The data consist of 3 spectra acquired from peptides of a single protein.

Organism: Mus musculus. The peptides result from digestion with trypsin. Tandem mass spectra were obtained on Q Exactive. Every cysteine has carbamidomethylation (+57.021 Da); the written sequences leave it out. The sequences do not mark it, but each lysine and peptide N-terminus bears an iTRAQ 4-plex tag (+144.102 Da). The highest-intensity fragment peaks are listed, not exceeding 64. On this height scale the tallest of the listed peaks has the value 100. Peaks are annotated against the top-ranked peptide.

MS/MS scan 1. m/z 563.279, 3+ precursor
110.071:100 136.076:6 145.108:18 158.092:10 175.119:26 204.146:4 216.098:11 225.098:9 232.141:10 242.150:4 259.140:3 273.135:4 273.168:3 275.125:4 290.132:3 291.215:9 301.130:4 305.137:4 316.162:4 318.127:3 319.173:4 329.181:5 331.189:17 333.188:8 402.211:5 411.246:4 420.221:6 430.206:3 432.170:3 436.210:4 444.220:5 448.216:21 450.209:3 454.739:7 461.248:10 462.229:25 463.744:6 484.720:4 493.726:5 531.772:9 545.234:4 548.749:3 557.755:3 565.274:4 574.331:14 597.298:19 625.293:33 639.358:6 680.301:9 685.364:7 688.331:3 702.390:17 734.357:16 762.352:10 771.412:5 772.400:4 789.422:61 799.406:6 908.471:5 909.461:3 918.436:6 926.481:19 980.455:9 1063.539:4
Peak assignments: 175.119 -> y1 +R, 333.188 -> y3 +GT, 461.248 -> y4 +Q, 574.331 -> y5 +L, 702.390 -> y6 +Q, 789.422 -> y7 +S, 926.481 -> y8 +H, 463.744 -> y8^2+, 1063.539 -> y9 +H, 331.189 -> b1 +W, 462.229 -> b2 +M, 625.293 -> b3 +Y, 762.352 -> b4 +H, 450.209 -> b5^2+ +H, 493.726 -> b6^2+ +S, 557.755 -> b7^2+ +Q, 158.092 -> y1-NH3, 259.140 -> y2-NH3, 316.162 -> y3-NH3, 685.364 -> y6-NH3, 771.412 -> y7-H2O, 772.400 -> y7-NH3, 908.471 -> y8-H2O, 909.461 -> y8-NH3, 454.739 -> y8-H2O^2+, 444.220 -> b2-H2O, 484.720 -> b6-H2O^2+, 548.749 -> b7-H2O^2+, 597.298 -> a3, 734.357 -> a4, 216.098 -> SQ internal, 225.098 -> HS internal, 242.150 -> QL internal, 273.135 -> YH-CO internal, 275.125 -> HH internal, 301.130 -> YH internal, 329.181 -> SQL internal, 432.170 -> MYH internal, 110.071 -> Imm-H, 136.076 -> Imm-Y, 145.108 -> tag ion
Proposed sequence: WMYHHSQLQGTR (99%)

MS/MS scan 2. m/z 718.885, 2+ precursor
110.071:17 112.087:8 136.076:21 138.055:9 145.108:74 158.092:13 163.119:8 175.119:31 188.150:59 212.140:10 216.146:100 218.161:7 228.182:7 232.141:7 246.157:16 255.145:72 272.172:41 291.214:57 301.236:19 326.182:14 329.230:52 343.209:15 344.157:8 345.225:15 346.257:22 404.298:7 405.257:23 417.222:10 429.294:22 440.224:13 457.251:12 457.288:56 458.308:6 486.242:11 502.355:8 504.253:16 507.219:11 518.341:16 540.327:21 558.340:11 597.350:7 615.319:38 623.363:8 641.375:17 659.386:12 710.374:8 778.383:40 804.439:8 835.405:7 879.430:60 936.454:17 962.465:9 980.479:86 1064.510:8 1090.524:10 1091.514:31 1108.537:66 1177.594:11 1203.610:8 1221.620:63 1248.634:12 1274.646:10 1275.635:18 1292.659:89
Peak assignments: 175.119 -> y1 +R, 272.172 -> y2 +P, 343.209 -> y3 +A, 457.251 -> y4 +N, 615.319 -> y6 +GT, 778.383 -> y7 +Y, 879.430 -> y8 +T, 440.224 -> y8^2+, 980.479 -> y9 +T, 1108.537 -> y10 +Q, 1221.620 -> y11 +L, 216.146 -> b1 +A, 329.230 -> b2 +L, 457.288 -> b3 +Q, 558.340 -> b4 +T, 659.386 -> b5 +T, 158.092 -> y1-NH3, 255.145 -> y2-NH3, 326.182 -> y3-NH3, 962.465 -> y9-H2O, 1090.524 -> y10-H2O, 1091.514 -> y10-NH3, 1203.610 -> y11-H2O, 540.327 -> b4-H2O, 641.375 -> b5-H2O, 804.439 -> b6-H2O, 188.150 -> a1, 301.236 -> a2, 429.294 -> a3, 710.374 -> precursor-NH3^2+, 344.157 -> GTNA internal, 112.087 -> Imm-R-NH3, 136.076 -> Imm-Y, 145.108 -> tag ion
Proposed sequence: ALQTTYGTNAPR (99%)

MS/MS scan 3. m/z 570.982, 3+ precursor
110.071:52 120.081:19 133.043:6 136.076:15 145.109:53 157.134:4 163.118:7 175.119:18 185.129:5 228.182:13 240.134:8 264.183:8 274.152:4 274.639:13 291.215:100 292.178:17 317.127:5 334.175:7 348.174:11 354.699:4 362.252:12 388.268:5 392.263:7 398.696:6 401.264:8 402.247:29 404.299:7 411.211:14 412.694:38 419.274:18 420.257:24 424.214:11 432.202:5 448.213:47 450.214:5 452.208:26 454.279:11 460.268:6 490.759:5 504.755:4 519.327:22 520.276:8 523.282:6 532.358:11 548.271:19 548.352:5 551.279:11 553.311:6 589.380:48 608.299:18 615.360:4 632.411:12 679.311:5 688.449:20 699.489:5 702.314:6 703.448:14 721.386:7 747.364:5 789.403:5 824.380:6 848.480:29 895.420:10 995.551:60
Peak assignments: 291.215 -> y1 +K, 420.257 -> y2 +E, 519.327 -> y3 +V, 632.411 -> y4 +L, 703.448 -> y5 +A, 274.152 -> b1 +E, 411.211 -> b2 +H, 548.271 -> b3 +H, 274.639 -> b3^2+, 348.174 -> b4^2+ +F, 824.380 -> b5 +E, 412.694 -> b5^2+, 895.420 -> b6 +A, 448.213 -> b6^2+, 504.755 -> b7^2+ +I, 402.247 -> y2-H2O, 520.276 -> a3, 157.134 -> AI-CO internal, 185.129 -> AI internal, 110.071 -> Imm-H, 120.081 -> Imm-F, 145.109 -> tag ion
Proposed sequence: EHHFEAIALVEK (99%)

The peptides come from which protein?
Aflatoxin B1 aldehyde reductase member 2 (Akr7a2, Q8CG76).

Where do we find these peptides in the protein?
EHHFEAIALVEK (275-286), ALQTTYGTNAPR (287-298), WMYHHSQLQGTR (306-317).

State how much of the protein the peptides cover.
10% (36 of 367 residues).